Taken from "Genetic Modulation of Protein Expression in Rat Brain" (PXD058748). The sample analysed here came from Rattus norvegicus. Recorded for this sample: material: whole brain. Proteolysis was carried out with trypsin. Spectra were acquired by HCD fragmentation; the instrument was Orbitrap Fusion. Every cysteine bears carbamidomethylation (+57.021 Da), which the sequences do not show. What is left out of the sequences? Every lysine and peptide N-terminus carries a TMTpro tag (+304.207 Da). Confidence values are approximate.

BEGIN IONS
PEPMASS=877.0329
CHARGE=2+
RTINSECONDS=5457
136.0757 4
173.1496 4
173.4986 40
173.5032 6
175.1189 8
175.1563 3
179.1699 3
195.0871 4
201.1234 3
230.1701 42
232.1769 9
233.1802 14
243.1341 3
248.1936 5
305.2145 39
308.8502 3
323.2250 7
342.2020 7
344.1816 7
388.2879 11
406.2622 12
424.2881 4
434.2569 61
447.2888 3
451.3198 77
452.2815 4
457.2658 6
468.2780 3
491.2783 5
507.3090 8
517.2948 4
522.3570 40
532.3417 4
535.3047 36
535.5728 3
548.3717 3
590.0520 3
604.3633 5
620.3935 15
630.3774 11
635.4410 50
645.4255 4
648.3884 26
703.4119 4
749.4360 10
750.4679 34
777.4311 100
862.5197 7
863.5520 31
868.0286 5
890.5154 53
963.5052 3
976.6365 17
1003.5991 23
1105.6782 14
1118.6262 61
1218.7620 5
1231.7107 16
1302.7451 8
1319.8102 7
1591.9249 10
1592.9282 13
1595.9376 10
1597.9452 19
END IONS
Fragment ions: 451.3198 (y1), 522.3570 (y2), 635.4410 (y3), 750.4679 (y4), 863.5520 (y5), 976.6365 (y6), 1105.6782 (y7), 1218.7620 (y8), 1319.8102 (y9), 434.2569 (b1), 535.3047 (b2), 648.3884 (b3), 777.4311 (b4), 890.5154 (b5), 1003.5991 (b6), 1118.6262 (b7), 1231.7107 (b8), 1302.7451 (b9), 517.2948 (b2-H2O), 630.3774 (b3-H2O), 406.2622 (a1), 507.3090 (a2), 620.3935 (a3), 749.4360 (a4), 862.5197 (a5), 868.0286 (prec-H2O²⁺), 243.1341 (internal IE), 342.2020 (internal IID), 344.1816 (internal TIE), 457.2658 (internal TIEI), 305.2145 (whole tag)
Proposed peptides:
- ETIEIIDLAK	confident, 99%
Elemental formula: C67[13C]14H139N13[15N]4O24
Mass error: -1.0 ppm
Neutral mass: 1752.051 Da
Residues the ladder does not order: none